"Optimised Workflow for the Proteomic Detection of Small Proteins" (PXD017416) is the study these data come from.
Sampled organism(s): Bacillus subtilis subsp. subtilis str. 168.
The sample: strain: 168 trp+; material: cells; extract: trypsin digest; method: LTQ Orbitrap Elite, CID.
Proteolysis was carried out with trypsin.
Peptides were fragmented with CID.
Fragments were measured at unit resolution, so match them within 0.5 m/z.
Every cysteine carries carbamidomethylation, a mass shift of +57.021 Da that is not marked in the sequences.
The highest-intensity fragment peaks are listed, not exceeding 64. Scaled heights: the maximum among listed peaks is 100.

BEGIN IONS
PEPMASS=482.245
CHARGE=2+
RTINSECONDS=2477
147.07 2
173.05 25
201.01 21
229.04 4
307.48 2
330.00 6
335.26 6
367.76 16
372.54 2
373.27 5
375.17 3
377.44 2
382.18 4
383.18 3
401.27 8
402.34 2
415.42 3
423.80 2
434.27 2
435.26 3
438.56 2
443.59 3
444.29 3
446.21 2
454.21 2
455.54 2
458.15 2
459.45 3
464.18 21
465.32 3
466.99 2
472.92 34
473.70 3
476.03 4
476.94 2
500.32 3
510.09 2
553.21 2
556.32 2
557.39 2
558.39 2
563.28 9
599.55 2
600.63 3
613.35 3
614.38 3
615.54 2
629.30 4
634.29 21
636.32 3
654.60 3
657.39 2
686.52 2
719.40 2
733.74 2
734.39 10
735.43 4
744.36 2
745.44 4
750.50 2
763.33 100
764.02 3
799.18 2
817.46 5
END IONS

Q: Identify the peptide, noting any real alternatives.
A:
* SIEAVEGMK, 99%

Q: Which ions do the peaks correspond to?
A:
y_3	335.26
y_4	464.18
y_5	563.28
y_6	634.29
y_7	763.33
y_7^2+	382.18
b_2	201.01
b_4	401.27
b_5	500.32
b_6	629.30
b_8	817.46
y_7-18	745.44
a_2	173.05
p-18^2+	472.92
b_4 M+1	402.34
y_4 M+1	465.32

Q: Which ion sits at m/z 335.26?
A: The signal at m/z 335.26 corresponds to y_3, namely the last 3 residues (GMK), charge 1+.

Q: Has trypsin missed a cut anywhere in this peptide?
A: Zero missed sites.

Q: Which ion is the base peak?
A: At m/z 763.33: y_7, corresponding to the last 7 residues (EAVEGMK), charge 1+.